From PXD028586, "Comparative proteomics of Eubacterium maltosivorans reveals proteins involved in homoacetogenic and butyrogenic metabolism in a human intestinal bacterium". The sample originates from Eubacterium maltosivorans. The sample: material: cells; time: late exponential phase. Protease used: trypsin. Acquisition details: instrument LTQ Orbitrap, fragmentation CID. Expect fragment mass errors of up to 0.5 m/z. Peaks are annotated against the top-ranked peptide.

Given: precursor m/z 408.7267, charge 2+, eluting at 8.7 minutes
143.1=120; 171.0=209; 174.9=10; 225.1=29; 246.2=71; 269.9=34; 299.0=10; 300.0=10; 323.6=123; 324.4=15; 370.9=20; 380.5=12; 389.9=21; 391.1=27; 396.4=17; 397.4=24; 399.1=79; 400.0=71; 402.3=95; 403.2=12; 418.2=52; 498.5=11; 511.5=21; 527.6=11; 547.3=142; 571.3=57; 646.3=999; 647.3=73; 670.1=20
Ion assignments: 246.2 (y2); 418.2 (y4); 547.3 (y5); 646.3 (y6); 323.6 (y6(2+)); 171.0 (b2); 399.1 (b4); 571.3 (b6); 143.1 (a2); 647.3 (y6 M+1)
Peptide candidates: {"AVVEGDVK": "high"}
Modified residues: none; Explained intensity: 80%; Species: Eubacterium maltosivorans; Neutral mass: 815.439 Da